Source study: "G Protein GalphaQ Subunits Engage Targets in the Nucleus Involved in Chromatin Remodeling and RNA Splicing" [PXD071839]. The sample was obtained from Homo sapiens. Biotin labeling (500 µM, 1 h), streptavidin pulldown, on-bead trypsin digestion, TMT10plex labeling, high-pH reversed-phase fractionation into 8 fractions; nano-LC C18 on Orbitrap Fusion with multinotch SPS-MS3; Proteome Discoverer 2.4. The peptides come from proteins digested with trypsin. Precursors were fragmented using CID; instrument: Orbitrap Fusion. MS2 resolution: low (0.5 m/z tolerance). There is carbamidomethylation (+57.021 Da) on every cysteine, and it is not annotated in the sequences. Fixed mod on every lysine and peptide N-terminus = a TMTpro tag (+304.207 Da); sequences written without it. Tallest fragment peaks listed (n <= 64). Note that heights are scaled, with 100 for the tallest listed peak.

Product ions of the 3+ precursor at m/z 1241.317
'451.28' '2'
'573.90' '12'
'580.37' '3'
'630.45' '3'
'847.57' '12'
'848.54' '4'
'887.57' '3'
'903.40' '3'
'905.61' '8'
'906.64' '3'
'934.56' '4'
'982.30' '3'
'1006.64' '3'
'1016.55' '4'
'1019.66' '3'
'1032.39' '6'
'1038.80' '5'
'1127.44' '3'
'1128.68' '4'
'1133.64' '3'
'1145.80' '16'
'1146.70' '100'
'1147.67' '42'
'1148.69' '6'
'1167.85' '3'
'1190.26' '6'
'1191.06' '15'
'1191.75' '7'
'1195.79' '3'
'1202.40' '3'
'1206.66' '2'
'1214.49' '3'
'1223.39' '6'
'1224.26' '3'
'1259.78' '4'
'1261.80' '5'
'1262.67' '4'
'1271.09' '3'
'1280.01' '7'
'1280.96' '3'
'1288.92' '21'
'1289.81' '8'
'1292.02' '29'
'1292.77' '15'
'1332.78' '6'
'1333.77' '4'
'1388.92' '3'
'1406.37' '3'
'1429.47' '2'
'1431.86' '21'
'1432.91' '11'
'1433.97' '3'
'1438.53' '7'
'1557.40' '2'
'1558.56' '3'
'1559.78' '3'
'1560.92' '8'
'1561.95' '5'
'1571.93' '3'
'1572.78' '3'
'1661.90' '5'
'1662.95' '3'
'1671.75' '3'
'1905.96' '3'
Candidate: VLSSTINNQAVETDEGIEEEIPDSPGIEK
Probability: 99%
Elemental formula: C147[13C]14H263N35[15N]4O60; Explained intensity: 67%; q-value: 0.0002; Protein match: Rho GTPase-activating protein 12 (ARHGAP12, Q8IWW6); Position in protein: 569-597; Taxon: Homo sapiens; Neutral mass: 3720.929 Da; Order taken from the database: V1-I6, D14-E15, G16-I17, P22-D23, P25-I27
Marked peaks: {"1146.70": "y8", "1147.67": "y8 iso1", "1431.86": "b11", "1288.92": "b21++", "1145.80": "y18++", "847.57": "y5", "573.90": "y8++", "1432.91": "b11 iso1", "1560.92": "b12", "905.61": "b6", "1332.78": "b10", "1661.90": "b13", "1038.80": "b17++", "1261.80": "b9", "1561.95": "b12 iso1", "848.54": "y5 iso1", "1259.78": "y9", "934.56": "y6", "1128.68": "y8-H2O", "1333.77": "b10 iso1", "1262.67": "b9 iso1", "1662.95": "b13 iso1", "1905.96": "b15", "1019.66": "b7", "580.37": "y2", "906.64": "b6 iso1", "1167.85": "b19++", "1195.79": "y19++", "630.45": "y9++", "1133.64": "b8", "1388.92": "y10", "887.57": "b6-H2O", "1571.93": "b27++", "451.28": "y1"}